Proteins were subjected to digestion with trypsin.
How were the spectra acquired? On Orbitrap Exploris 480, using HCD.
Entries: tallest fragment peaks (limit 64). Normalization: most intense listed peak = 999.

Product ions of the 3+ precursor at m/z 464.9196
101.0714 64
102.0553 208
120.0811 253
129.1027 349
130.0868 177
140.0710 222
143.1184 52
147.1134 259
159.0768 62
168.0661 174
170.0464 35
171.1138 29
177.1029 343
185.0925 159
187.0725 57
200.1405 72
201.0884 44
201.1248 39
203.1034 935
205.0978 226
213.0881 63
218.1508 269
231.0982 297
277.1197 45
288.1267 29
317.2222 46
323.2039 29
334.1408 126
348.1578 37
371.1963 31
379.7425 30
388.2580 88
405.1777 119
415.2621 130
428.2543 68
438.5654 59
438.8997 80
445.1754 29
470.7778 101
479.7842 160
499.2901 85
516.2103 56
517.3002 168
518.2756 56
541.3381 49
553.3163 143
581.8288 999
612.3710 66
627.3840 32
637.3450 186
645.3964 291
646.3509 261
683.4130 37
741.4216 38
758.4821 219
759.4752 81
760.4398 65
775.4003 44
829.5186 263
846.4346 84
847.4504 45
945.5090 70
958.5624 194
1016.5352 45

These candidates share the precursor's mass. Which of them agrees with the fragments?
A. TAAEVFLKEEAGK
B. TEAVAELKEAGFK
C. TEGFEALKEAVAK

C, that is, TEGFEALKEAVAK.

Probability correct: 99%
Ion assignments:
ion	m/z
y11++	581.8288
a2	203.1034
y1-H2O	129.1027
internal-GF-CO	177.1029
b2	231.0982
y6	645.3964
y2	218.1508
y8	829.5186
y12++	646.3509
y1	147.1134
imm. F	120.0811
internal-GF	205.0978
y7	758.4821
imm. E	102.0553
y9	958.5624
y12-H2O++	637.3450
y1-NH3	130.0868
y5	517.3002
y9++	479.7842
y10++	553.3163
y8++	415.2621
internal-EGF	334.1408
internal-GFEA	405.1777
y9-H2O++	470.7778
y4	388.2580
y5-H2O	499.2901
y2-H2O	200.1405
internal-KEAV	428.2543
b2-H2O	213.0881
internal-EG-CO	159.0768
internal-EG	187.0725
internal-AV-CO	143.1184
y3	317.2222
internal-FE	277.1197
internal-EA	201.0884
y2-NH3	201.1248
internal-FEA	348.1578
y6-H2O	627.3840
internal-EAVA	371.1963
y7++	379.7425
y6++	323.2039
internal-AV	171.1138